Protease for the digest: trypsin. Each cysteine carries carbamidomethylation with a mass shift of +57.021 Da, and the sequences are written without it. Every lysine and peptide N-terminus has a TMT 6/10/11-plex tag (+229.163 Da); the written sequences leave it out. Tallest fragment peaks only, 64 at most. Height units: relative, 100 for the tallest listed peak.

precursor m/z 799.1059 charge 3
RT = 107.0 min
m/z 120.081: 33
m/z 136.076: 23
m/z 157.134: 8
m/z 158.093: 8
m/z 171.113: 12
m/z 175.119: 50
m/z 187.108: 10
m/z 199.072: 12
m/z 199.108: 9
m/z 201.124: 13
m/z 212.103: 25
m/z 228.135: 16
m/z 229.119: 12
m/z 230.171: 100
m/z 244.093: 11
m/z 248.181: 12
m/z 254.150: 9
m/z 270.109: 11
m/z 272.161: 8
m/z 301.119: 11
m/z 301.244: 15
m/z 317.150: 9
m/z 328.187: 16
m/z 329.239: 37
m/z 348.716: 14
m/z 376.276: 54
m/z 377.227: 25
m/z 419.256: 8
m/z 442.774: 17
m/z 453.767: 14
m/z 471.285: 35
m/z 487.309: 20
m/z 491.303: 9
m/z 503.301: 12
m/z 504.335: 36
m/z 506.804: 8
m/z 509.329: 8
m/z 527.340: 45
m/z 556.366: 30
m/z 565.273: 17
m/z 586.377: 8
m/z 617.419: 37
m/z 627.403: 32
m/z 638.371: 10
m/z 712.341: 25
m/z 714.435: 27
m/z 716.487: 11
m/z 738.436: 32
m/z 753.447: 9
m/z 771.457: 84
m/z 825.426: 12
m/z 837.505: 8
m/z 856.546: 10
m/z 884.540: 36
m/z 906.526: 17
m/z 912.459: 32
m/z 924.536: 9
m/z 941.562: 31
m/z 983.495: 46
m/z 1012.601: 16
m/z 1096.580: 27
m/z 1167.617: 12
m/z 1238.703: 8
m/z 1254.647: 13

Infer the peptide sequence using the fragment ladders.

A precursor at m/z 799.1059 with charge 3+ means a neutral mass of 2394.296 Da.

y ladder, starting at 19.018 for water plus a proton, read from the C-terminus:
y1 175.119: +156.101 = R
y(n) 565.273: +390.154 = a gap, left open
y(n) 712.341: +147.068 = F
y(n) 825.426: +113.085 = L/I
y(n) 912.459: +87.033 = S
y(n) 983.495: +71.036 = A
y(n) 1096.580: +113.085 = L/I
y(n) 1167.617: +71.037 = A
y(n) 1254.647: +87.030 = S
Remainder from the last y ion to MH+: 1140.66 = a gap, left open

From a start of one proton (1.007), the b ions read from the N-terminal end:
b1 329.239: +328.232 = V with the terminal +229.16
b(n) 556.366: +227.127 = a gap (could be A + R, or L/I + N, or Q + V, in either order)
b(n) 627.403: +71.037 = A
b(n) 714.435: +87.032 = S
b(n) 771.457: +57.022 = G
b(n) 884.540: +113.083 = L/I
b(n) 941.562: +57.022 = G
b(n) 1012.601: +71.039 = A

The complement of y 1254.647 lies 129.06 from b 1012.601: E

Partial sequence: V[gap 227.127]ASGLGAESALASLF[gap 390.154]R. Each L may be isoleucine.

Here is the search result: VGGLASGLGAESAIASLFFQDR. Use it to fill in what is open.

GGL weighs 227.127, for the gap of 227.127.
FQD weighs 390.154, for the gap of 390.154.
Whole peptide: calculated 2394.275 Da, measured 2394.296.

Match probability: 90%
Fragment annotation: 230.17 = whole tag; 771.46 = b7; 175.12 = y1; 983.50 = y8; 329.24 = b1; 884.54 = b8; 120.08 = immonium F; 627.40 = b5; 912.46 = y7; 941.56 = b9; 556.37 = b4; 714.44 = b6; 1096.58 = y9; 712.34 = y5; 565.27 = y4; 228.14 = int GGL; 1012.60 = b10; 301.24 = a1; 1254.65 = y11; 201.12 = int SL; 171.11 = int GL; 1167.62 = y10; 825.43 = y6; 244.09 = int QD; 856.55 = a8; 753.45 = b7-H2O; 254.15 = int LAS-H2O; 158.09 = y1-NH3; 272.16 = int LAS
Probably co-isolated: VPTPNVSVVDLVVQVEKPTITEQVNEVLQK, charge 5, m/z 798.67; its peaks: 376.28 = y1; 504.34 = y2; 527.34 = b3; 617.42 = y3; 716.49 = y4; 738.44 = b5; 837.51 = b6; 924.54 = b7